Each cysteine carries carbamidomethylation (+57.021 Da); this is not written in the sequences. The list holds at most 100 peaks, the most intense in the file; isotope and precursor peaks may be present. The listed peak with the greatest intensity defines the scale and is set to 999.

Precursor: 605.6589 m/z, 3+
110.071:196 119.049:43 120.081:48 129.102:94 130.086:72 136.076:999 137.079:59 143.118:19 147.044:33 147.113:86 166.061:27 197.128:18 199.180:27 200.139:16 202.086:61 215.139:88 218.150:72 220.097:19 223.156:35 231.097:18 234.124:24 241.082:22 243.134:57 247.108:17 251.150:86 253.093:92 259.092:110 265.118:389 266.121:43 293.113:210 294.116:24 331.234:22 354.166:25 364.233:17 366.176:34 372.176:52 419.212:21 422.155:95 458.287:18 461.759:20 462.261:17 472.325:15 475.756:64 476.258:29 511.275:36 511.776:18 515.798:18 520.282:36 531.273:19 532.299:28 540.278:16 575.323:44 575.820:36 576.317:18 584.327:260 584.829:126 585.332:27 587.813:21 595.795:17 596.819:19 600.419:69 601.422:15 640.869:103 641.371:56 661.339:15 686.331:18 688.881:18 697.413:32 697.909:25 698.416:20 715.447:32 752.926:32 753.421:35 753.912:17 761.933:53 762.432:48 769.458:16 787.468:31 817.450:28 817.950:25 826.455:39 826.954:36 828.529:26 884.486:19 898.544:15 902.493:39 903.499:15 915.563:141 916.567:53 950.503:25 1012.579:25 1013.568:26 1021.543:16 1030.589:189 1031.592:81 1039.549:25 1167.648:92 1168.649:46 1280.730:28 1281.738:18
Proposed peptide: YEEILHDSLDRLLAK, probability 99%
PTMs: none | Chemical formula: C81H131N21O26 | Calculated mass: 1813.9574 Da | Precursor error: -1.4 ppm | Explained intensity: 84% | Cleavages seen: 14 of 14 | Measured neutral mass: 1813.955 Da | Order not shown by the fragments: none
Annotated peaks: 147.113 -> y(1), 218.150 -> y(2), 331.234 -> y(3), 600.419 -> y(5), 715.447 -> y(6), 828.529 -> y(7), 915.563 -> y(8), 458.287 -> y(8)++, 1030.589 -> y(9), 515.798 -> y(9)++, 1167.648 -> y(10), 584.327 -> y(10)++, 1280.730 -> y(11), 640.869 -> y(11)++, 697.413 -> y(12)++, 761.933 -> y(13)++, 826.455 -> y(14)++, 293.113 -> b(2), 422.155 -> b(3), 686.331 -> b(11)++, 129.102 -> y(1)-H2O, 130.086 -> y(1)-NH3, 200.139 -> y(2)-H2O, 1012.579 -> y(9)-H2O, 1013.568 -> y(9)-NH3, 575.323 -> y(10)-H2O++, 752.926 -> y(13)-H2O++, 753.421 -> y(13)-NH3++, 817.450 -> y(14)-H2O++, 265.118 -> a(2), 215.139 -> internal-EI-CO, 223.156 -> internal-LH-CO, 231.097 -> internal-EE-CO, 241.082 -> internal-EE-H2O, 243.134 -> internal-EI, 251.150 -> internal-LH, 253.093 -> internal-HD, 259.092 -> internal-EE, 354.166 -> internal-EEI-H2O, 364.233 -> internal-ILH, 366.176 -> internal-LHD, 372.176 -> internal-EEI, 110.071 -> imm H, 136.076 -> imm Y, 137.079 -> imm Y iso1, 266.121 -> a(2) iso1, 294.116 -> b(2) iso1, 575.820 -> y(10)-H2O++ iso1, 576.317 -> y(10)-H2O++ iso2, 584.829 -> y(10)++ iso1, 585.332 -> y(10)++ iso2, 601.422 -> y(5) iso1, 641.371 -> y(11)++ iso1, 697.909 -> y(12)++ iso1, 698.416 -> y(12)++ iso2, 762.432 -> y(13)++ iso1, 817.950 -> y(14)-H2O++ iso1, 826.954 -> y(14)++ iso1, 916.567 -> y(8) iso1, 1031.592 -> y(9) iso1, 1168.649 -> y(10) iso1, 1281.738 -> y(11) iso1

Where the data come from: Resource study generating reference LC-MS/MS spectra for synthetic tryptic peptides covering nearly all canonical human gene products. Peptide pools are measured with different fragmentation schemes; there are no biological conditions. Experimental condition: run type: standard. The method of fragmentation was HCD. No biological sample was used; the peptides were synthesised.